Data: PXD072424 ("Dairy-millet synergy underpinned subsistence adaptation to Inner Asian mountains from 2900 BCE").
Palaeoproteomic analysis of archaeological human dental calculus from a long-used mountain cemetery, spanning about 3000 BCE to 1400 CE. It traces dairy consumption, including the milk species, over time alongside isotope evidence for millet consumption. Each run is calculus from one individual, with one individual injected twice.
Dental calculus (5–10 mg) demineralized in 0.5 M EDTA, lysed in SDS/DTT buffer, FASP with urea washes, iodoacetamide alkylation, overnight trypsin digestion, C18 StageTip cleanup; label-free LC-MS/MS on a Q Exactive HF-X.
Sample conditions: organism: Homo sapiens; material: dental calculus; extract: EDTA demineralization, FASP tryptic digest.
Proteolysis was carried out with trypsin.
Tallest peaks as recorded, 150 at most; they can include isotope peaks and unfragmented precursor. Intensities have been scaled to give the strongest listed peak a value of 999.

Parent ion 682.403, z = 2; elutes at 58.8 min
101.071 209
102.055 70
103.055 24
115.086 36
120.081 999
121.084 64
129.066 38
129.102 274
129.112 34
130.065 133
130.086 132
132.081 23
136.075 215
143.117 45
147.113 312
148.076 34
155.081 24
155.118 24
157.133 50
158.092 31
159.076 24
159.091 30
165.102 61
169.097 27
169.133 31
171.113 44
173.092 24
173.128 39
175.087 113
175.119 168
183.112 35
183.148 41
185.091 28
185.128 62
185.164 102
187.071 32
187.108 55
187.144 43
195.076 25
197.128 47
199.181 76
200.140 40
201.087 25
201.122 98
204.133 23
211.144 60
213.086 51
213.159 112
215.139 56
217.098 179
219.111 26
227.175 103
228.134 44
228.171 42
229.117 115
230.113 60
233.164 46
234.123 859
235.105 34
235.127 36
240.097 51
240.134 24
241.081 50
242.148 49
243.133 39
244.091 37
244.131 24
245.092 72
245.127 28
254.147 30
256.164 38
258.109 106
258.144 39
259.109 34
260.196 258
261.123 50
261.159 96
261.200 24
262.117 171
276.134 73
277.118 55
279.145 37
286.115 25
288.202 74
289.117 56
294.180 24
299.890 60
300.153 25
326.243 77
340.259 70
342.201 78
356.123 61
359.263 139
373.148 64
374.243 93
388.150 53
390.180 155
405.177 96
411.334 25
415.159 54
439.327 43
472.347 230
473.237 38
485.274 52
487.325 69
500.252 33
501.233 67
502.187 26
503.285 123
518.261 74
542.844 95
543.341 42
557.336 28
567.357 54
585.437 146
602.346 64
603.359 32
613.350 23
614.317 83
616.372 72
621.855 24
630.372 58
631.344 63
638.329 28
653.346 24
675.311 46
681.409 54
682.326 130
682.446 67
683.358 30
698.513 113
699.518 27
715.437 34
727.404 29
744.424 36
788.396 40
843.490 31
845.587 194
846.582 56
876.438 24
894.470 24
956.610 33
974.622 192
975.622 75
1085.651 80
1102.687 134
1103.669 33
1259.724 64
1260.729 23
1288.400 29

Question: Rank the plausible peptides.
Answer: NFQEFLILVIK
Assignment confidence: almost certain, 99%
Next best: none found

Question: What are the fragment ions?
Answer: 147.11 y1, 260.20 y2, 359.26 y3, 472.35 y4, 585.44 y5, 698.51 y6, 845.59 y7, 974.62 y8, 1102.69 y9, 262.12 b2, 390.18 b3, 129.10 y1-H2O, 130.09 y1-NH3, 956.61 y8-H2O, 1085.65 y9-NH3, 542.84 y9-H2O²⁺, 616.37 y10-H2O²⁺, 245.09 b2-NH3, 373.15 b3-NH3, 502.19 b4-NH3, 234.12 a2, 185.16 LV-CO internal, 199.18 LI-CO internal, 213.16 LV internal, 227.18 LI internal, 230.11 QE-CO internal, 233.16 FL-CO internal, 240.10 QE-H2O internal, 258.11 QE internal, 259.11 EF-H2O internal, 261.16 FL internal, 276.13 FQ internal, 277.12 EF internal, 326.24 ILV internal, 340.26 LIL internal, 374.24 FLI internal, 405.18 FQE internal, 439.33 LILV internal, 487.33 FLIL internal, 503.29 EFLI internal, 518.26 QEFL internal, 101.07 imm(Q), 102.06 imm(E), 120.08 imm(F), 121.08 imm(F) iso1, 235.13 a2 iso1, 261.20 y2 iso1, 543.34 y9-H2O²⁺ iso1, 699.52 y6 iso1, 975.62 y8 iso1

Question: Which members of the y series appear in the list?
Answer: y1, y2, y3, y4, y5, y6, y7, y8 and y9.